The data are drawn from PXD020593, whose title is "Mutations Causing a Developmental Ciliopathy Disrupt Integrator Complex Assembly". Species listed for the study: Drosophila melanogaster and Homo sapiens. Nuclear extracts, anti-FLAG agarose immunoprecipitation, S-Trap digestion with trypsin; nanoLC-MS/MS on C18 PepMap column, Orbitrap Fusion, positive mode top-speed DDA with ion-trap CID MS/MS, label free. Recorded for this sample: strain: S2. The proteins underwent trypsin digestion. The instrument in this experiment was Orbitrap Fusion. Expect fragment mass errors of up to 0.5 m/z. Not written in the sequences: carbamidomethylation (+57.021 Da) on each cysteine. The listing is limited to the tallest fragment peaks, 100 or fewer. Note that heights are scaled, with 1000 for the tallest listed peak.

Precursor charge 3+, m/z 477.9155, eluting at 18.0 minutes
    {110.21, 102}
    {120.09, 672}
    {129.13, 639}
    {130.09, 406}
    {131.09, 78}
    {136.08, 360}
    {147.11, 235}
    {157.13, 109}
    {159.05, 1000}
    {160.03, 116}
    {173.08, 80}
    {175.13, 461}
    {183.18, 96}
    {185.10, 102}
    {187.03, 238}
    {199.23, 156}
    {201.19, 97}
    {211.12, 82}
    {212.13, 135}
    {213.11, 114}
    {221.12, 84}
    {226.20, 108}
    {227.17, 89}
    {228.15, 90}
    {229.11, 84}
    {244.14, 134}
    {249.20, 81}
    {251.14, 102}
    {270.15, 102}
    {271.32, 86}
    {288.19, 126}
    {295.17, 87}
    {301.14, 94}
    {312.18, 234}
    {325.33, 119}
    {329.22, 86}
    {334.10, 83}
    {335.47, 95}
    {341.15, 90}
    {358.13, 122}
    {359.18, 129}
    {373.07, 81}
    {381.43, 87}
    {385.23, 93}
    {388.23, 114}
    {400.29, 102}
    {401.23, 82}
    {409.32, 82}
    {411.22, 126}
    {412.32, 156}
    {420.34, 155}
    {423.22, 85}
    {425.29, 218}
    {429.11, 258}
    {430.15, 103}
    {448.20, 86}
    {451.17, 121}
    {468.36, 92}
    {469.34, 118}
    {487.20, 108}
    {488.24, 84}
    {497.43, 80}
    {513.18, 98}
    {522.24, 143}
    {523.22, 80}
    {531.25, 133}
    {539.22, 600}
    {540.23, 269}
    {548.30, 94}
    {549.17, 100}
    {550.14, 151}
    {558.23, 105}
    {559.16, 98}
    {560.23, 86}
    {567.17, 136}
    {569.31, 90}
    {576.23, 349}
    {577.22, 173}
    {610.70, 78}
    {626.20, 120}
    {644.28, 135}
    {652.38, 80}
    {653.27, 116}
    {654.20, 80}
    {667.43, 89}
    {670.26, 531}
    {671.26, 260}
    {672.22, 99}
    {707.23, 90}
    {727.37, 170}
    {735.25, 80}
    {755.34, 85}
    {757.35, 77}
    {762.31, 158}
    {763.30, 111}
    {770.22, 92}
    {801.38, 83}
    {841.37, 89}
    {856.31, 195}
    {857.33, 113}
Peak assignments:
175.13: y1 +R
312.18: y2 +H
539.22: y4 +NL
670.26: y5 +M
856.31: y6 +W
358.13: b4
576.23: b6 +AF
762.31: b7 +W
522.24: y4-NH3
653.27: y5-NH3
341.15: b4-NH3
429.11: b5 or y6 2+
120.09: immonium F
159.05: immonium W
540.23: y4 iso1
577.22: b6 iso1
671.26: y5 iso1
857.33: y6 iso1
Likeliest peptide: KGTAAFWMNLHR (99%)
Modifications: none; Explained intensity: 37%; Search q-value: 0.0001; Source protein: procollagen-proline 4-dioxygenase (PH4alphaEFB, Q9VA69); Protein positions: 490-501; Protein's organism: Drosophila melanogaster; Measured neutral mass: 1430.725 Da; Order not fixed by the main ion series: K1-A4, A5-F6, N9-L10